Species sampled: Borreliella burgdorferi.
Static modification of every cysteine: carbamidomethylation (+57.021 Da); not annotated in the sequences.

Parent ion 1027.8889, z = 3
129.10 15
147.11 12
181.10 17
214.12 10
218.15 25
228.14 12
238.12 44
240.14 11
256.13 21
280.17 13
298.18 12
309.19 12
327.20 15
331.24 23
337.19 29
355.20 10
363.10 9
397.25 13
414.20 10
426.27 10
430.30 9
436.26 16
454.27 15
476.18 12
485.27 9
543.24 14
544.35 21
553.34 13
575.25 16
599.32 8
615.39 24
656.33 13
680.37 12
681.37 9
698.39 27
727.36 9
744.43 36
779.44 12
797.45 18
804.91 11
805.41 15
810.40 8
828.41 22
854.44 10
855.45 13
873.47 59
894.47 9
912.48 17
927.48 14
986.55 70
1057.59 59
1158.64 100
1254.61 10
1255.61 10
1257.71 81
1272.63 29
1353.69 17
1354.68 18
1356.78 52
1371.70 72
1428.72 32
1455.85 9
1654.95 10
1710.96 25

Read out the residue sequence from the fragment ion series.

Given a precursor m/z of 1027.8889 and a charge of 3+, the neutral mass equals 3080.645 Da.

y ions in order from the C-terminus, measured from water plus a proton (19.018):
y1 147.11: +128.09 = K
y2 218.15: +71.04 = A
y3 331.24: +113.09 = L/I
y4 430.30: +99.06 = V
y5 544.35: +114.05 = N
y6 615.39: +71.04 = A
y7 744.43: +129.04 = E
y8 873.47: +129.04 = E
y9 986.55: +113.08 = L/I
y10 1057.59: +71.04 = A
y11 1158.64: +101.05 = T
y12 1257.71: +99.07 = V
y13 1356.78: +99.07 = V
y14 1455.85: +99.07 = V
y 1710.96: +255.11 = residues left unassigned
From the end of the y ladder to the whole peptide (MH+): 1370.69 = residues left unassigned

With a proton (1.007) as the starting point, the b ladder from the N-terminus reads:
b 485.27: +484.26 = residues left unassigned
b 599.32: +114.05 = N
b 698.39: +99.07 = V
b 797.45: +99.06 = V
b 912.48: +115.03 = D
b 1272.63: +360.15 = residues left unassigned
b 1371.70: +99.07 = V
b 1428.72: +57.02 = G

Across the two ladders, b 1428.72 to the complement of y 1455.85: 198.09 = a gap that could be P + T

That gives [gap 484.26]NVVD[gap 360.15]VG[gap 198.09]VVVTALEEANVLAK; these steps do not settle the rest. Any L could be I.

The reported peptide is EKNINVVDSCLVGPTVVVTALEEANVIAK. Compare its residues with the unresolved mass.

EKNI accounts for the 484.26 gap (calc. 484.265).
SC(+57.02)L accounts for the 360.15 gap (calc. 360.147).
PT accounts for the 198.09 gap (calc. 198.100).
The whole peptide comes to 3080.643 Da, against 3080.645 measured.

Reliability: 0.99
Matched peaks:
- y(1)-H2O, 129.10
- y(1), 147.11
- internal-NV, 214.12
- y(2), 218.15
- internal-NI, 228.14
- internal-GPT-H2O, 238.12
- b(2)-H2O, 240.14
- internal-GPT, 256.13
- internal-PTV-H2O, 280.17
- internal-PTV, 298.18
- internal-INV, 327.20
- y(3), 331.24
- internal-VGPT, 355.20
- internal-DSC, 363.10
- internal-PTVV, 397.25
- internal-EANV, 414.20
- internal-INVV, 426.27
- y(4), 430.30
- internal-DSCL, 476.18
- b(4), 485.27
- y(5), 544.35
- b(5), 599.32
- y(6), 615.39
- b(6)-H2O, 680.37
- b(6)-H2O iso1, 681.37
- b(6), 698.39
- y(7), 744.43
- b(7)-H2O, 779.44
- b(7), 797.45
- b(15)-H2O++, 804.91
- b(15)-NH3++, 805.41
- b(16)-H2O++, 854.44
- y(8)-H2O, 855.45
- y(8), 873.47
- b(8)-H2O, 894.47
- b(8), 912.48
- y(9), 986.55
- y(10), 1057.59
- y(11), 1158.64
- b(11)-H2O, 1254.61
- b(11)-NH3, 1255.61
- y(12), 1257.71
- b(11), 1272.63
- b(12)-H2O, 1353.69
- b(12)-NH3, 1354.68
- y(13), 1356.78
- b(12), 1371.70
- b(13), 1428.72
- y(14), 1455.85
- y(17), 1710.96